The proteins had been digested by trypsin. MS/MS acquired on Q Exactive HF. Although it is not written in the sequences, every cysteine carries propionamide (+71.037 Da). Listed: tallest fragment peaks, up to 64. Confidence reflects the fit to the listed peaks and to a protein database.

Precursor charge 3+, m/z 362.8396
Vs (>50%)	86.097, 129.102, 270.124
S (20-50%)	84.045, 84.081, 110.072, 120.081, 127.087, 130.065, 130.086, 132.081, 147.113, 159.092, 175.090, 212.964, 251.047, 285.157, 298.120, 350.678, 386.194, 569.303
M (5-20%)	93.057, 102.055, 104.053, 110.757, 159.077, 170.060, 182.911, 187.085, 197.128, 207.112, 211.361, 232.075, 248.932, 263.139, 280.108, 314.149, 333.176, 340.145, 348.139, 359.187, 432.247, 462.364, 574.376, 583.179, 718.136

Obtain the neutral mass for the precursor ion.
Computed: 1085.497 Da. Method: (m/z − 1.00728) × 3.

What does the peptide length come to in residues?
The peptide has 9 residues.

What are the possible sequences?
* EWAMHVGEK | 99%

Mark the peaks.
147.113 y1 | 333.176 y3 | 432.247 y4 | 569.303 y5 | 285.157 y5++ | 350.678 y6++ | 386.194 y7++ | 129.102 y1-H2O | 130.086 y1-NH3 | 298.120 b2-H2O | 102.055 a1 | 340.145 AMH internal | 84.045 E-H2O immonium | 84.081 K-NH3 immonium | 104.053 M immonium | 110.072 H immonium | 159.092 W immonium

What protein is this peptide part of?
Catechol O-methyltransferase (COMT, A7MBI7), residues 88 to 96.

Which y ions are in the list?
y1, y3, y4, y5, y6 and y7.

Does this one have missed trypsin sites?
None were missed.